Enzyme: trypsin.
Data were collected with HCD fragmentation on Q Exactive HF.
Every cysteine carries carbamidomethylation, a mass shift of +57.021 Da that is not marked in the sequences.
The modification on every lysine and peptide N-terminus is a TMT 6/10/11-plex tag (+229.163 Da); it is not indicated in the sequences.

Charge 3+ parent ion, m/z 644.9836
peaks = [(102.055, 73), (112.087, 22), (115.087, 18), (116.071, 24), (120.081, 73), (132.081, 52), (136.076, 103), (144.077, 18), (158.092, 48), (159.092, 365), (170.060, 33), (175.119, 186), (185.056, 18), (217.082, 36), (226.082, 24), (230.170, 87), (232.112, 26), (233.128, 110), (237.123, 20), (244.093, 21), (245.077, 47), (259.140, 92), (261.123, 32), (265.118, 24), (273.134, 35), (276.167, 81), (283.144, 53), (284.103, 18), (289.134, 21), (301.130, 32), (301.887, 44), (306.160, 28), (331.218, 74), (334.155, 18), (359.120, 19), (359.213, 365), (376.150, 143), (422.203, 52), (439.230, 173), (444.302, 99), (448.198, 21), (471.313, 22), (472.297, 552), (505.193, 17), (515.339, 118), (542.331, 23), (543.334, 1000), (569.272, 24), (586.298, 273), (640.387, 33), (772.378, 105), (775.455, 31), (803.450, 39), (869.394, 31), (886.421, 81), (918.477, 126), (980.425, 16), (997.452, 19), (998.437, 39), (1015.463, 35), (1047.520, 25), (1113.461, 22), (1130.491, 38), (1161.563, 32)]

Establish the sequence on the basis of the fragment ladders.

The precursor m/z of 644.9836 at charge 3+ translates to a neutral mass of 1931.929 Da.

Here is the y series, read from the C-terminus and starting from water plus a proton (19.018):
y1 175.119: +156.101 = R
y2 276.167: +101.048 = T
y3 439.230: +163.063 = Y
y4 586.298: +147.068 = F
y5 772.378: +186.080 = W
y6 886.421: +114.043 = N
y7 1015.463: +129.042 = E
y8 1130.491: +115.028 = D
Mass difference, last y ion to MH+: 802.45 = a gap (residues unknown)

b-ion series, N-terminus onward, starting at 1.007 (a proton):
b1 359.213: +358.206 = E with the terminal +229.16
b2 472.297: +113.084 = L/I
b3 543.334: +71.037 = A
b4 640.387: +97.053 = P
b5 803.450: +163.063 = Y
b6 918.477: +115.027 = D
b7 1047.520: +129.043 = E
b8 1161.563: +114.043 = N

ELAPYDENWFYTR, calculated mass 1931.926 Da, is the peptide that was matched. The mass differences alone cannot distinguish L from I.

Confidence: 99%
Assigned peaks: 543.33 is b3, 472.30 is b2, 159.09 is immonium W, 359.21 is b1, 586.30 is y4, 175.12 is y1, 439.23 is y3, 376.15 is int(PYD), 918.48 is b6, 515.34 is a3, 233.13 is int(PY-CO), 772.38 is y5, 136.08 is immonium Y, 444.30 is a2, 259.14 is y2-NH3, 230.17 is cleaved tag, 886.42 is y6, 276.17 is y2, 331.22 is a1, 120.08 is immonium F, 102.06 is immonium E, 422.20 is y3-NH3, 158.09 is y1-NH3, 245.08 is int(DE), 998.44 is y7-NH3, 803.45 is b5, 1130.49 is y8, 217.08 is int(DE-CO), 1015.46 is y7, 273.13 is int(NW-CO), 640.39 is b4, 1161.56 is b8, 261.12 is int(PY), 301.13 is int(NW), 775.46 is a5, 869.39 is y6-NH3, 306.16 is int(WF-CO), 1047.52 is b7, 226.08 is int(EN-H2O), 569.27 is y4-NH3, 265.12 is int(YT), 1113.46 is y8-NH3, 112.09 is immonium R-NH3, 244.09 is int(EN), 448.20 is int(NWF), 237.12 is int(YT-CO), 359.12 is int(DEN), 997.45 is y7-H2O, 334.16 is int(WF), 505.19 is int(PYDE)